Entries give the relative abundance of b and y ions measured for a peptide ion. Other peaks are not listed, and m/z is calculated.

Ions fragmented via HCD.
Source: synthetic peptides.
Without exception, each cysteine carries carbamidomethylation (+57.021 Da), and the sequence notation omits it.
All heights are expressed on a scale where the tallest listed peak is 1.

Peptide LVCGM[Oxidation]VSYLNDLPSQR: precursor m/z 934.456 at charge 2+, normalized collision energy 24
175.119 0.101 y1
213.160 0.053 b2
373.190 0.132 b3
390.210 0.063 y3
430.212 0.038 b4
487.262 1.000 y4
577.247 0.152 b5
600.346 0.237 y5
676.316 0.207 b6
715.373 0.124 y6
763.348 0.077 b7
828.379 0.399 y14++
829.416 0.355 y7
877.914 0.115 y15++
926.411 0.103 b8
942.500 0.226 y8
1039.495 0.062 b9
1105.564 0.221 y9
1153.538 0.035 b10
1192.596 0.583 y10
1268.565 0.093 b11
1291.664 0.239 y11
1381.649 0.151 b12
1438.699 0.044 y12
1495.721 0.181 y13
1655.752 0.077 y14

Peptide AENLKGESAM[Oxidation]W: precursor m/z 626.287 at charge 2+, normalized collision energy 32
201.087 0.660 b2
205.097 0.985 y1
315.130 1.000 b3
352.133 0.820 y2
415.206 0.078 b8++
423.170 0.043 y3
428.214 0.426 b4
450.725 0.032 b9++
510.202 0.045 y4
613.330 0.088 b6
696.266 0.037 y6
742.373 0.334 b7
824.361 0.219 y7
829.405 0.302 b8
900.442 0.780 b9
937.445 0.096 y8
1047.478 0.278 b10
1051.488 0.234 y9

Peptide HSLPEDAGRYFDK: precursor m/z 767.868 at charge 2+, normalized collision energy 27
147.113 0.027 y1
225.098 0.779 b2
338.182 0.486 b3
564.278 0.030 b5
572.271 0.035 y4
599.280 0.181 y10++
637.302 0.037 b11++
655.822 0.136 y11++
679.305 0.157 b6
694.815 0.467 b12++
699.338 0.217 y12++
750.342 0.126 b7
785.394 0.032 y6
856.431 0.248 y7
971.458 0.056 y8
1100.501 0.032 y9
1197.553 1.000 y10
1310.638 0.325 y11
1397.670 0.190 y12

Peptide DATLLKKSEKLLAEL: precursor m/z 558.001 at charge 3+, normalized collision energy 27
132.102 0.429 y1
187.071 0.149 b2
261.145 0.035 y2
288.119 0.101 b3
332.182 0.028 y3
401.203 0.047 b4
515.811 0.021 y9++
579.858 0.045 y10++
614.369 0.032 b11++
636.400 0.121 y11++
670.911 0.124 b12++
686.445 0.017 y6
692.942 0.154 y12++
706.430 0.344 b13++
743.466 0.389 y13++
770.477 0.038 b7
770.951 1.000 b14++
778.985 0.022 y14++
902.519 0.030 y8